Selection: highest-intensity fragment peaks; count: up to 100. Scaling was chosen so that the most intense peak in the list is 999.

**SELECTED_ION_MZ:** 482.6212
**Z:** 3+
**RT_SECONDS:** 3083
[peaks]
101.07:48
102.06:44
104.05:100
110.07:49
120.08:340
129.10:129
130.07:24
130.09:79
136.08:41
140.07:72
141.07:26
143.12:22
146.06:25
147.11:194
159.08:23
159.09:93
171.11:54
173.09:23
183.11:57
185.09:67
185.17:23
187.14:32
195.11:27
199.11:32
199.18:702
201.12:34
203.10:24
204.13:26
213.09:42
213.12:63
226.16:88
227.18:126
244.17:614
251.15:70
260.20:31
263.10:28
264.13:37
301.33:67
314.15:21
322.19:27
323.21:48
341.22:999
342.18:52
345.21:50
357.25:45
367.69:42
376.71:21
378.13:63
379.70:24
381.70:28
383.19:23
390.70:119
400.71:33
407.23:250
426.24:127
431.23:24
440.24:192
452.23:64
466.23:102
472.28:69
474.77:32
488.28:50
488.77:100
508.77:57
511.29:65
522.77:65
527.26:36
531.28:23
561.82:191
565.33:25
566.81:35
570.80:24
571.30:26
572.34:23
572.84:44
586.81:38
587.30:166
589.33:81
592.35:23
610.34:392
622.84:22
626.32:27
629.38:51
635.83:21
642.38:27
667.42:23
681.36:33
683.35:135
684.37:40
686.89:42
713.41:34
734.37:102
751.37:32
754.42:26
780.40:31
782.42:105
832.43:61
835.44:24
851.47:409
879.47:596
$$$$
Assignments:
y(1)-H2O 129.10
y(1)-NH3 130.09
y(1) 147.11
y(3)++ 171.11
a(2) 199.18
y(2)-H2O 226.16
b(2) 227.18
y(2) 244.17
y(3)-H2O 323.21
y(3) 341.22
y(12)+++ 407.23
y(10)++ 511.29
internal PTGRD 527.26
y(11)++ 561.82
y(12)++ 610.34
internal PTGRDV 626.32
Interpretation: LIPTGRDVGPVPPK
Match confidence: strong, 85%
Alternatives: nothing close
Formula: C66H112N18O18
Precursor error: +1.1 ppm
Protein match: Disks large homolog 3 (Dlg3, P70175)
Residues: 75-88
Neutral mass: 1444.842 Da

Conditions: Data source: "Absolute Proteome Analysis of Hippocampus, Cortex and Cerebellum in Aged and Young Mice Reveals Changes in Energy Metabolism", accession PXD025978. Species sampled: Mus musculus. The sample: strain: C57BL/10J; extract: SDS lysate, MED FASP LysC and trypsin digest. Cleavage enzyme: trypsin. The fragmentation method was HCD, and the measurements were made on Q Exactive HF.